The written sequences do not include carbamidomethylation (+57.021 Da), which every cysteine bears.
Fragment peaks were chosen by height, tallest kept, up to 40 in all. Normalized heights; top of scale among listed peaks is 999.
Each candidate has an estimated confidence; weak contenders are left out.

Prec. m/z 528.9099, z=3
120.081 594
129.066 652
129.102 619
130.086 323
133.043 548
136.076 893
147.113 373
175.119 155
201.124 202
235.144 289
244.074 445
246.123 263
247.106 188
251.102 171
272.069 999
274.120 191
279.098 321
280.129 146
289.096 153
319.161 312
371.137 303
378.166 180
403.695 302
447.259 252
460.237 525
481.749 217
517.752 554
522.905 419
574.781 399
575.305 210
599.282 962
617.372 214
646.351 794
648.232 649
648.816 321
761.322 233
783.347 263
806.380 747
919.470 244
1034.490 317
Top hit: QCVYDLCAQKGDK 0.99
Theoretical neutral mass: 1583.7072 Da; Bond coverage: 9 of 12; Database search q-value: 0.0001; Protein: IgGFc-binding protein (FCGBP, Q9Y6R7); Stretches of unproven order: Q1-C2, A8-Q9, G11-D12
Fragment annotation:
272.069  b2-NH3
599.282  y10^2
136.076  immonium Y
646.351  y6
806.380  y7
129.102  y1-H2O
517.752  y9^2
133.043  immonium C(cam)
460.237  y8^2
522.905  parent-H2O^3
147.113  y1
130.086  y1-NH3
279.098  internal-YD
648.816  y11^2
1034.490  y9
319.161  y3
371.137  b3-NH3
403.695  y7^2
447.259  y4
919.470  y8
761.322  b6-H2O
274.120  internal-LC
378.166  internal-VYD
251.102  internal-YD-CO
289.096  b2

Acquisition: Cleavage enzyme: trypsin.